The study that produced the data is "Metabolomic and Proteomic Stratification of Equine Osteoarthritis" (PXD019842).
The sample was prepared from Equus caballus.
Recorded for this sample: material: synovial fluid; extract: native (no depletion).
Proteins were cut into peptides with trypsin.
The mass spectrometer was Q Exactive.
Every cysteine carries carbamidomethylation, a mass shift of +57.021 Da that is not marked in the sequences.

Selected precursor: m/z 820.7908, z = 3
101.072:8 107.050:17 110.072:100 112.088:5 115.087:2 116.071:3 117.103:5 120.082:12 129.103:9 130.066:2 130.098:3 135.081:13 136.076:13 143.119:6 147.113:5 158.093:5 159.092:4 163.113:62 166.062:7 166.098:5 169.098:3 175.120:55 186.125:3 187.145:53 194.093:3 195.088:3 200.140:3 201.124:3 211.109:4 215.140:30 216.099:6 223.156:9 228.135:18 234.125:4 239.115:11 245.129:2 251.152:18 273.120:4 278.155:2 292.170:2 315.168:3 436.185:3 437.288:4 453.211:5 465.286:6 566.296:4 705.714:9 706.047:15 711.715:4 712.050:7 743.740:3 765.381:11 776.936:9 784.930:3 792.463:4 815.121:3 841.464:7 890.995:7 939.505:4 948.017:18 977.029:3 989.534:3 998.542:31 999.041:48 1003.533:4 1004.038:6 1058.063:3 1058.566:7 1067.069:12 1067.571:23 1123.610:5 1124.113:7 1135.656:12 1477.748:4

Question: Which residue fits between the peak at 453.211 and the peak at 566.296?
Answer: Observed 113.085, residue mass 113.084, matched to leucine or isoleucine (L/I).

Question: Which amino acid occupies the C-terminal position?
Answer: Arginine [R].

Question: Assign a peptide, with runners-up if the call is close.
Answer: TLLHTNVEFNRPFVLIIYDR
Conf.: high
Close rivals: none

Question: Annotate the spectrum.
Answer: {"y1": 175.120, "y3": 453.211, "y4": 566.296, "y6": 792.463, "y9": 1135.656, "y12(2+)": 776.936, "y13(2+)": 841.464, "y14(2+)": 890.995, "y16(2+)": 998.542, "y17(2+)": 1067.069, "y17(3+)": 711.715, "y18(2+)": 1123.610, "b2": 215.140, "b4": 465.286, "y1-17": 158.093, "y2-17": 273.120, "y3-17": 436.185, "y16-18(2+)": 989.534, "y17-18(2+)": 1058.063, "y17-17(2+)": 1058.566, "a2": 187.145, "a4": 437.288, "TN internal": 216.099, "LH-28 internal": 223.156, "HT internal": 239.115, "PF internal": 245.129, "LH internal": 251.152, "TNV internal": 315.168, "Imm-H": 110.072, "Imm-R-17": 112.088, "Imm-F": 120.082, "Imm-Y": 136.076, "y17(3+) iso1": 712.050, "y16(2+) iso1": 999.041, "y17(2+) iso1": 1067.571, "y18(2+) iso1": 1124.113}